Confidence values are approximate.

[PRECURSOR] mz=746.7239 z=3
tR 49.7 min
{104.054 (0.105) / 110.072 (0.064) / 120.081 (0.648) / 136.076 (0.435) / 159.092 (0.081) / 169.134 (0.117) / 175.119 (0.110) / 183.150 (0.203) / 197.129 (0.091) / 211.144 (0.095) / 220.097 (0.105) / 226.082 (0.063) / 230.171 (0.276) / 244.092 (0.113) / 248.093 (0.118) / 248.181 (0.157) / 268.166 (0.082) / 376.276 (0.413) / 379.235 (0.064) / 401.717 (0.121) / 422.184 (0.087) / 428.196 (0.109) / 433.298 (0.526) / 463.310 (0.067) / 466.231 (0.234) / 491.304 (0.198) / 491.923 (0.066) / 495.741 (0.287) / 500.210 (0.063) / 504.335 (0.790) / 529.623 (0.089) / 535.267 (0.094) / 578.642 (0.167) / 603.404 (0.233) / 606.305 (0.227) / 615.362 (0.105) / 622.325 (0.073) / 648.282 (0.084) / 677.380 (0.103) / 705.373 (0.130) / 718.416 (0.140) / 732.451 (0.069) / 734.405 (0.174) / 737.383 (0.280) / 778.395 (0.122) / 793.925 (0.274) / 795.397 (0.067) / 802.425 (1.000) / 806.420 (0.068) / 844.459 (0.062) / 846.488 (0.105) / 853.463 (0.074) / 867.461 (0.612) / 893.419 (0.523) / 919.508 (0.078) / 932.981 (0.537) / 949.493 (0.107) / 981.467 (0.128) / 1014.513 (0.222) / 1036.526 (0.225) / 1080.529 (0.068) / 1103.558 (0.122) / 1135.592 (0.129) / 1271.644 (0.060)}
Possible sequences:
1) LPGC(cam)PPGVDPIVSFPVALSC(cam)R: almost certain
PTMs: carbamidomethylation on C4 and carbamidomethylation on C20; Elemental formula: C100H160N26O28S2; Calculated mass: 2237.1337 Da; Error: +7.2 ppm; Measured neutral mass: 2237.150 Da
Fragment matches: immonium F (120.081), y1 (175.119), a2 (183.150), b2 (211.144), b3 (268.166), y7^2 (401.717), y3 (422.184), b4 (428.196), int PPGVD (466.231), y4 (535.267), y5 (606.305), y6 (705.373), b8 (778.395), y7 (802.425), b9 (893.419), y8 (949.493), y19^2 (1014.513), y9 (1036.526), b11 (1103.558), y10 (1135.592), b13-18 (1271.644)

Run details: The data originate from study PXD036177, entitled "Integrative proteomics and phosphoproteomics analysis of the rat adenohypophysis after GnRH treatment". Sample: Rattus norvegicus. Sample conditions: material: adenohypophysis; multiplexed conditions: negative control and GnRH (gonadorelin) treated. The protein sample was treated with trypsin for digestion. Tandem mass spectra were obtained on Q Exactive HF by means of HCD fragmentation.